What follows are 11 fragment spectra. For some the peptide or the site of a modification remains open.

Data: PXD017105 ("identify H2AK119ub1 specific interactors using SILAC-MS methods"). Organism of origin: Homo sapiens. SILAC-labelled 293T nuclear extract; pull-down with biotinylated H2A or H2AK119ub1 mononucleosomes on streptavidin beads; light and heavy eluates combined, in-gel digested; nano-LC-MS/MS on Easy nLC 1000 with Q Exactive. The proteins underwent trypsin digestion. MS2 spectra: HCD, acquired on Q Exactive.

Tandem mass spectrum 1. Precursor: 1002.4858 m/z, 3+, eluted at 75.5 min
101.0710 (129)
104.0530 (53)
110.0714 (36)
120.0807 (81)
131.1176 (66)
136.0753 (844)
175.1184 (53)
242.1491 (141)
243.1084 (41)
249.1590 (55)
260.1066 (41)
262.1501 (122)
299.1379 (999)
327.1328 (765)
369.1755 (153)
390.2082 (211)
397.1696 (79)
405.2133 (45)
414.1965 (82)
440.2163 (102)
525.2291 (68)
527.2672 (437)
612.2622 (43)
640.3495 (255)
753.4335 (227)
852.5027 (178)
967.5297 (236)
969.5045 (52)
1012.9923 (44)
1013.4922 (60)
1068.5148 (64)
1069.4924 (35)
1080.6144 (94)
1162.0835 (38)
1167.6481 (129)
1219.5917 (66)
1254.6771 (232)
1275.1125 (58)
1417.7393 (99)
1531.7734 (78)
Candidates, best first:
1) YYIQN(deam)GIQSFMQNYSSIDVLLHQSR (0.95)
Cleavages seen: 18 of 24
Explained peaks: 101.0710 = imm(Q) | 104.0530 = imm(M) | 110.0714 = imm(H) | 120.0807 = imm(F) | 136.0753 = imm(Y) | 175.1184 = y1 | 242.1491 = internal IQ | 243.1084 = internal QN | 260.1066 = internal MQ | 262.1501 = y2 | 299.1379 = a2 | 327.1328 = b2 | 390.2082 = y3 | 405.2133 = internal YIQ | 414.1965 = internal IQN(deam)G | 440.2163 = b3 | 527.2672 = y4 | 640.3495 = y5 | 753.4335 = y6 | 852.5027 = y7 | 967.5297 = y8 | 1012.9923 = y17++ | 1013.4922 = y17++ isotope | 1080.6144 = y9 | 1162.0835 = y20++ | 1167.6481 = y10 | 1219.5917 = y21++ | 1254.6771 = y11 | 1275.1125 = y22-NH3++ | 1417.7393 = y12 | 1531.7734 = y13

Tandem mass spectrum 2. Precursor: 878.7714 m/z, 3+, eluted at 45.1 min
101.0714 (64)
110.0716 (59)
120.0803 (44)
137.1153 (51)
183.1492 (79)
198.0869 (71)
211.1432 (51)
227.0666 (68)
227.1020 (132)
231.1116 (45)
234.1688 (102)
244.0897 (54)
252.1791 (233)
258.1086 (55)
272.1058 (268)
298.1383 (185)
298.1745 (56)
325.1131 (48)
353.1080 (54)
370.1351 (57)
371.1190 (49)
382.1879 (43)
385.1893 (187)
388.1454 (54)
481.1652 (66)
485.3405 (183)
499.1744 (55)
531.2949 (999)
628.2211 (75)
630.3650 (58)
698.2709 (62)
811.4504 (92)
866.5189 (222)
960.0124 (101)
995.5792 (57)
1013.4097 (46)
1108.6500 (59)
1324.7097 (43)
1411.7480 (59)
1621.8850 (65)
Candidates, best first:
1) QDGSQEAPEAPLSSELEPFHPK(+8)PK(+8) (0.90)
Cleavages seen: 10 of 23
Explained peaks: 101.0714 = a1 | 110.0716 = imm(H) | 120.0803 = imm(F) | 137.1153 = y1-H2O | 183.1492 = internal PL-CO | 211.1432 = internal PL | 227.0666 = b2-NH3 | 227.1020 = internal PE | 234.1688 = y2-H2O | 244.0897 = b2 | 252.1791 = y2 | 258.1086 = internal QE | 298.1383 = internal EAP | 298.1745 = internal PLS | 370.1351 = b4-H2O | 371.1190 = b4-NH3 | 382.1879 = internal PFH | 388.1454 = b4 | 485.3405 = y4 | 499.1744 = b5-NH3 | 628.2211 = b6-NH3 | 698.2709 = b7-H2O | 811.4504 = y14++ | 866.5189 = y7 | 960.0124 = y17++ | 1013.4097 = b10 | 1108.6500 = y9 | 1324.7097 = y11 | 1411.7480 = y12 | 1621.8850 = y14

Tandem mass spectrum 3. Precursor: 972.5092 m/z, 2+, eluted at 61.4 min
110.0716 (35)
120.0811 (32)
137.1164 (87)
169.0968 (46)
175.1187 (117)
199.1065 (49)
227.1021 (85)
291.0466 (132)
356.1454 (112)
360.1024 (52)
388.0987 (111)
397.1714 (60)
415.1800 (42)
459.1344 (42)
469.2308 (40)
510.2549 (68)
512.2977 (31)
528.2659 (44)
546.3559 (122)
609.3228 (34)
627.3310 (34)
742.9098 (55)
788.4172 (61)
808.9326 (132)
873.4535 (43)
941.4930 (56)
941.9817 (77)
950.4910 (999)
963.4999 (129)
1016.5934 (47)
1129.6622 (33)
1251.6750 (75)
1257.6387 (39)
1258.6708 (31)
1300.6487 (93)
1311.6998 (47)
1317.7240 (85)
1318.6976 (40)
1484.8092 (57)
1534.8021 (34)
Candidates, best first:
1) TPESIVPIAPELQPSTSR + a sodium ion in place of a proton (+21.982 Da) (site open) (0.40)
2) anything else (0.60)
Explained peaks: 175.1187 = y1 | 199.1065 = b2 | 397.1714 = b4-H2O | 415.1800 = b4 | 510.2549 = b5-H2O | 528.2659 = b5 | 609.3228 = b6-H2O | 627.3310 = b6 | 788.4172 = y7 | 808.9326 = y15++ | 873.4535 = y16++ | 963.4999 = parent-H2O++ | 1300.6487 = y12-NH3

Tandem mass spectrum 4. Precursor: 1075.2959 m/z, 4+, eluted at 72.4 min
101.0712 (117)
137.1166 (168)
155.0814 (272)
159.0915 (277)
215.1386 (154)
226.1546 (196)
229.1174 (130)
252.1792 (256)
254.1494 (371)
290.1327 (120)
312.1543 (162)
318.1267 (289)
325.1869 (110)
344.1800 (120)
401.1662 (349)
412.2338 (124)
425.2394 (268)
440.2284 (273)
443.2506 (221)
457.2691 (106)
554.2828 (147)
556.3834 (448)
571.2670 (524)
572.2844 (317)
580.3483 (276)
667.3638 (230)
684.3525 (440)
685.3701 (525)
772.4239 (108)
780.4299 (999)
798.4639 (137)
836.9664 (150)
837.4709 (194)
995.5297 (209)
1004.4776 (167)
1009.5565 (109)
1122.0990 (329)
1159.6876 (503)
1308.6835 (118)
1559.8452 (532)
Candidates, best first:
1) LDLTLEIQTVGEQENGDEAPGVWMIPTSDPAANLHPAK(+8)PK(+8) (0.90)
Cleavages seen: 11 of 39
Explained peaks: 101.0712 = imm(Q) | 137.1166 = y1-H2O | 155.0814 = internal PG | 159.0915 = imm(W) | 215.1386 = internal LT | 229.1174 = b2 | 252.1792 = y2 | 254.1494 = internal PGV | 290.1327 = internal WM-CO | 318.1267 = internal WM | 325.1869 = internal APGV | 344.1800 = internal TLE | 401.1662 = internal PTSD | 425.2394 = b4-H2O | 440.2284 = internal PGVW | 443.2506 = b4 | 556.3834 = y5 | 571.2670 = internal PGVWM | 580.3483 = y11++ | 667.3638 = b6-H2O | 684.3525 = internal PGVWMI | 685.3701 = b6 | 780.4299 = y15++ | 798.4639 = b7 | 836.9664 = y16++ | 837.4709 = y16++ isotope | 995.5297 = y18++ | 1009.5565 = b9-H2O | 1122.0990 = y21++ | 1159.6876 = y11 | 1559.8452 = y15

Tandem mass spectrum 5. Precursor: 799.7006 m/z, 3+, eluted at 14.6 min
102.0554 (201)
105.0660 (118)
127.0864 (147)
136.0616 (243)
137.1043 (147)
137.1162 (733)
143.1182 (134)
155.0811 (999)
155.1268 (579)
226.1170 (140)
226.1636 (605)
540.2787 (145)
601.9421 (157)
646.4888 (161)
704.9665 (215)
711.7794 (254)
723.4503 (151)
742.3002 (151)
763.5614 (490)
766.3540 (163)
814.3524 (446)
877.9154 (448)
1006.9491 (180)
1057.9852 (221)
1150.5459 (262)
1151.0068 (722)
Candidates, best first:
1) PGETEEPR(+10)PPEQQDQEGGEAAK(+8) (0.85)
2) anything else (0.15)
Cleavages seen: 7 of 21
Explained peaks: 102.0554 = imm(E) | 127.0864 = a2 | 137.1162 = y1-H2O | 155.0811 = b2 | 155.1268 = y1 | 226.1636 = y2 | 540.2787 = y6 | 877.9154 = y16++ | 1006.9491 = y18++ | 1150.5459 = y21++

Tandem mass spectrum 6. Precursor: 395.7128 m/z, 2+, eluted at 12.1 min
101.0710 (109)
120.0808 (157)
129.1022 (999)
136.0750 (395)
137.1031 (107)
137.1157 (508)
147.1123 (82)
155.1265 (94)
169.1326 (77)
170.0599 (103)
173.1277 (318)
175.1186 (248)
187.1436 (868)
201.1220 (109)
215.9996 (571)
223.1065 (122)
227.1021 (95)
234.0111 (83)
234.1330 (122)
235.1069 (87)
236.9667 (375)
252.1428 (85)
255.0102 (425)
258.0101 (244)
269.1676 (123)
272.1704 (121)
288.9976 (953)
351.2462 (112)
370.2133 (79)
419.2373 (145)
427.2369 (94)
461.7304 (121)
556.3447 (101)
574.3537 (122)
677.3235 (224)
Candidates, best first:
1) ISYGTNK(+8) (0.95)
Cleavages seen: 6 of 6
Explained peaks: 136.0750 = imm(Y) | 137.1157 = y1-H2O | 155.1265 = y1 | 173.1277 = a2 | 201.1220 = b2 | 252.1428 = y2-NH3 | 269.1676 = y2 | 370.2133 = y3 | 427.2369 = y4 | 677.3235 = y6

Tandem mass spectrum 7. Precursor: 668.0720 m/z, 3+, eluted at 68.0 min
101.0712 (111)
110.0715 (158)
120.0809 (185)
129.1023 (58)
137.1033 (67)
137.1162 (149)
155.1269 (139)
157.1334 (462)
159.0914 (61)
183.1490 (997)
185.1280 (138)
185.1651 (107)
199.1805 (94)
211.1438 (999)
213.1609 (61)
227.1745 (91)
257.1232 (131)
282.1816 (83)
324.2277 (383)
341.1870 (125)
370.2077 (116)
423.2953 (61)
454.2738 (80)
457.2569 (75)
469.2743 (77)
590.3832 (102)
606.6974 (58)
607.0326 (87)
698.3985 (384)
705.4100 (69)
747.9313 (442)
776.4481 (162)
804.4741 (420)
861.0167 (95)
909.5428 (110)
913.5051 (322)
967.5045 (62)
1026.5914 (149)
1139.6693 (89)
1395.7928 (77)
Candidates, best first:
1) ALPLIVGAQLIHADK(+8)LGEK(+8) (0.99)
Cleavages seen: 14 of 18
Explained peaks: 101.0712 = imm(Q) | 110.0715 = imm(H) | 137.1162 = y1-H2O | 155.1269 = y1 | 157.1334 = a2 | 183.1490 = internal LP-CO | 185.1280 = b2 | 185.1651 = internal IV-CO | 199.1805 = internal LI-CO | 211.1438 = internal LP | 213.1609 = internal IV | 227.1745 = internal LI | 257.1232 = internal GAQ | 282.1816 = b3 | 324.2277 = internal LPL | 341.1870 = y3 | 370.2077 = internal GAQL | 423.2953 = internal PLIV | 454.2738 = y4 | 457.2569 = y8++ | 590.3832 = y5 | 606.6974 = y17+++ | 607.0326 = y17+++ isotope | 698.3985 = y13++ | 705.4100 = y6 | 747.9313 = y14++ | 776.4481 = y7 | 804.4741 = y15++ | 861.0167 = y16++ | 909.5428 = y17++ | 913.5051 = y8 | 1026.5914 = y9 | 1139.6693 = y10 | 1395.7928 = y13

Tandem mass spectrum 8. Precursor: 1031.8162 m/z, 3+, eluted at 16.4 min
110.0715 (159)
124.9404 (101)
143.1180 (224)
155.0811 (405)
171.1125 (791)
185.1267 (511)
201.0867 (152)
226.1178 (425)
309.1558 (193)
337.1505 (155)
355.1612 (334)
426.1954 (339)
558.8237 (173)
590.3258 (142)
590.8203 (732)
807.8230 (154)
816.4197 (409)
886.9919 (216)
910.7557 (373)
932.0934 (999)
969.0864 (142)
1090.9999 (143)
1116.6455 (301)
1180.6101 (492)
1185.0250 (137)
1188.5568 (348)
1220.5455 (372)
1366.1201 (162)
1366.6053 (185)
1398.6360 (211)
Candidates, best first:
1) VAEPGAEATSSTGEESGSEHPPAVPM(ox)HNK(+8)R(+10) (0.55)
2) anything else (0.45)
Explained peaks: 110.0715 = imm(H) | 143.1180 = a2 | 171.1125 = b2 | 185.1267 = y1 | 226.1178 = internal PGA | 355.1612 = internal AEPG | 426.1954 = internal PGAEA | 558.8237 = y10-CH4SO++ | 590.8203 = y10++ | 816.4197 = y6 | 932.0934 = y27+++ | 1090.9999 = y20++ | 1180.6101 = y10 | 1185.0250 = y22++ | 1188.5568 = y23-CH4SO++ | 1220.5455 = y23++

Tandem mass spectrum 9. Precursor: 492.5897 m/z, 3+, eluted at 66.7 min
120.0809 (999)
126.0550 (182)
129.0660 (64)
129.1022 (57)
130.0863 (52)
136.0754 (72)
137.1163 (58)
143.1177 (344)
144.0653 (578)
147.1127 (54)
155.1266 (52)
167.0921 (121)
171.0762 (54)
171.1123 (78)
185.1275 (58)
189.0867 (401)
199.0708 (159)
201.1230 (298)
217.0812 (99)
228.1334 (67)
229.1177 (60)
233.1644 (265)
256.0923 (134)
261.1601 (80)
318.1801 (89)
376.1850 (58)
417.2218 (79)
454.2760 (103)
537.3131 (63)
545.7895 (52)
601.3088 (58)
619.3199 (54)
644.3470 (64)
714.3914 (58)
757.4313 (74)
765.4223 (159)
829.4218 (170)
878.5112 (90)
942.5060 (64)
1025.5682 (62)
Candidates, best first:
1) DTGIFLDLM(ox)H(cam)LK (0.75)
2) anything else (0.25)
Explained peaks: 120.0809 = imm(F) | 129.1022 = y1-H2O | 130.0863 = y1-NH3 | 143.1177 = internal GI-CO | 147.1127 = y1 | 171.1123 = internal GI | 189.0867 = a2 | 199.0708 = b2-H2O | 201.1230 = internal LD-CO | 217.0812 = b2 | 229.1177 = internal LD | 233.1644 = internal IF-CO | 256.0923 = b3-H2O | 261.1601 = internal IF | 318.1801 = internal GIF | 376.1850 = internal FLD | 454.2760 = y3 | 537.3131 = y4-CH4SO | 601.3088 = y4 | 714.3914 = y5 | 765.4223 = y6-CH4SO | 829.4218 = y6 | 878.5112 = y7-CH4SO | 942.5060 = y7 | 1025.5682 = y8-CH4SO

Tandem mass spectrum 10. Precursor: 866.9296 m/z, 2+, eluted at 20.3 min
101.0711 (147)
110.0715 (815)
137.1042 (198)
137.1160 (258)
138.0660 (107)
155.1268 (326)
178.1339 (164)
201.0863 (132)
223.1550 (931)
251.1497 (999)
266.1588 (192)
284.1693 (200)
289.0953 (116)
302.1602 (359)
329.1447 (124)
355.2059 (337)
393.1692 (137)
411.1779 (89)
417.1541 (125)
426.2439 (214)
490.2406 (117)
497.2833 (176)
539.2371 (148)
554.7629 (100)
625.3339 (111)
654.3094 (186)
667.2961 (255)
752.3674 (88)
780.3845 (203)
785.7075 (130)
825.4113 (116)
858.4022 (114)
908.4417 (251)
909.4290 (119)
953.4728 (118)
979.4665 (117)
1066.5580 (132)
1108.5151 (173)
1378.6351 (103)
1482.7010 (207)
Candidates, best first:
1) HLC(cam)QQLQAEQAAAEK(+8) (0.99)
Cleavages seen: 13 of 14
Explained peaks: 101.0711 = imm(Q) | 110.0715 = imm(H) | 137.1160 = y1-H2O | 155.1268 = y1 | 201.0863 = internal AE | 223.1550 = a2 | 251.1497 = b2 | 266.1588 = y2-H2O | 284.1693 = y2 | 289.0953 = internal C(cam)Q | 329.1447 = internal QAE | 355.2059 = y3 | 393.1692 = b3-H2O | 411.1779 = b3 | 417.1541 = internal C(cam)QQ | 426.2439 = y4 | 490.2406 = b8++ | 497.2833 = y5 | 539.2371 = b4 | 554.7629 = b9++ | 625.3339 = y6 | 654.3094 = b11++ | 667.2961 = b5 | 780.3845 = b6 | 825.4113 = y8 | 858.4022 = parent-NH3++ | 908.4417 = b7 | 953.4728 = y9 | 979.4665 = b8 | 1066.5580 = y10 | 1108.5151 = b9 | 1378.6351 = b12 | 1482.7010 = y13

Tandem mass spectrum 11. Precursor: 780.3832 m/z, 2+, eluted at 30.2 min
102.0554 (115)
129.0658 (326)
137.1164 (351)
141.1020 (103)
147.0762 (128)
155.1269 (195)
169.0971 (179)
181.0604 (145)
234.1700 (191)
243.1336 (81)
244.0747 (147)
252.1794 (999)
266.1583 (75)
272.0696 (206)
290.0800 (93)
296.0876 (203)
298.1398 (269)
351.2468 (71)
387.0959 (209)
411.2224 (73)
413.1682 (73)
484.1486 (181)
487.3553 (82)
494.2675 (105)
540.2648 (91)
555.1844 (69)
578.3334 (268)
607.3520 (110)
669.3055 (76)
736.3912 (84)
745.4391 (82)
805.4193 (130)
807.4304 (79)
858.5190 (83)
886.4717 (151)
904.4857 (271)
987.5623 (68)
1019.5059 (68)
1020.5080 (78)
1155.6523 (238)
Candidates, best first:
1) EC(cam)DPAELEEK(+8)VPK(+8) (0.99)
Cleavages seen: 9 of 12
Explained peaks: 102.0554 = a1 | 137.1164 = y1-H2O | 141.1020 = internal PA-CO | 155.1269 = y1 | 169.0971 = internal PA | 234.1700 = y2-H2O | 243.1336 = internal EL | 252.1794 = y2 | 266.1583 = internal EK(+8) | 272.0696 = b2-H2O | 290.0800 = b2 | 298.1398 = internal PAE | 351.2468 = y3 | 387.0959 = b3-H2O | 411.2224 = internal PAEL | 413.1682 = internal DPAE | 484.1486 = b4-H2O | 487.3553 = y4 | 494.2675 = internal EEK(+8)V | 540.2648 = internal PAELE | 555.1844 = b5-H2O | 578.3334 = y10++ | 669.3055 = internal PAELEE | 745.4391 = y6 | 858.5190 = y7 | 987.5623 = y8 | 1155.6523 = y10